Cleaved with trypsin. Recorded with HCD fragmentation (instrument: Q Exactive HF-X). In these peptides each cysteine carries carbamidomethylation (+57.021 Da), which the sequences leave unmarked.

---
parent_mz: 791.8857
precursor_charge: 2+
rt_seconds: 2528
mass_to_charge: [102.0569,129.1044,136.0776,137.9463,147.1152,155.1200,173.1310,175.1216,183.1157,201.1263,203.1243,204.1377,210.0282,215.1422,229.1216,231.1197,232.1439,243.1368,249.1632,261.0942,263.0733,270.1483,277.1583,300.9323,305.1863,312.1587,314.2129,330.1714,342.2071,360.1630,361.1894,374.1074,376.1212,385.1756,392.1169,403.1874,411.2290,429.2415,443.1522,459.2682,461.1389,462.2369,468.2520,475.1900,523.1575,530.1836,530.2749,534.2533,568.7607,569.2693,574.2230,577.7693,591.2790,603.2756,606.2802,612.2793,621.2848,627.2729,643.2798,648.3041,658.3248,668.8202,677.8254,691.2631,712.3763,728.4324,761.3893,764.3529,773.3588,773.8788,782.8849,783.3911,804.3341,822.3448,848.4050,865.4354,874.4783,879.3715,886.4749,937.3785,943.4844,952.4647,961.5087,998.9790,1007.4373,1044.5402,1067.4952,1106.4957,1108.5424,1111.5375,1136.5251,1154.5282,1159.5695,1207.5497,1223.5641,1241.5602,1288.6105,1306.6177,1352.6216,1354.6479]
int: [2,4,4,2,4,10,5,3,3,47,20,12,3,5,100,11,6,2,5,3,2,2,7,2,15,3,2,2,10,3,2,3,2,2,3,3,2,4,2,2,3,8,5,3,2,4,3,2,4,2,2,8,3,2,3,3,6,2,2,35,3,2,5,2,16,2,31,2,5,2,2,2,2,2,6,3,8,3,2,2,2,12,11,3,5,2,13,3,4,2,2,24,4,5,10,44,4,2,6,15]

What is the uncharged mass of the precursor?
1581.757 Da, which is the difference m/z − 1.00728 multiplied by 2.

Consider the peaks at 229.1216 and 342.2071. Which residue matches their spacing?
Gap 113.0855: leucine or isoleucine (L/I), residue mass 113.0841.

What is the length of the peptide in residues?
Length: 14 residues.

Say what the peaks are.
b2: 229.1216
a2: 201.1263
y11: 1241.5602
y10: 1154.5282
y6: 712.3763
y3: 305.1863
y12: 1354.6479
y9: 1067.4952
y8: 952.4647
y2: 204.1377
b3: 342.2071
y10 2+: 577.7693
y7-NH3: 848.4050
y11 2+: 621.2848
int. EI-CO: 215.1422
y12 2+: 677.8254
y4: 468.2520
y1-H2O: 129.1044
b4: 429.2415
y10-H2O 2+: 568.7607
Y immonium: 136.0776
y1: 147.1152
y11-H2O 2+: 612.2793
int. EIS-H2O: 312.1587
y7: 865.4354
int. ISSD: 403.1874
y9 2+: 534.2533
y10-H2O: 1136.5251
b4-H2O: 411.2290
int. EI: 243.1368
E immonium: 102.0569
y12-H2O 2+: 668.8202
p-H2O 2+ M+1: 783.3911
int. EIS: 330.1714
p-H2O 2+: 782.8849
a3: 314.2129

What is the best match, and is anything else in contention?
VEISSDSH(+15.99)PFYTGK, 90%

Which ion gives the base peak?
m/z: 229.1216 | Ion: b2 | Description: the first 2 residues (VE), charge 1+

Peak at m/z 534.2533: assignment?
The peak at m/z 534.2533 is y9 2+: the last 9 residues (DSHPFYTGK), charge 2+.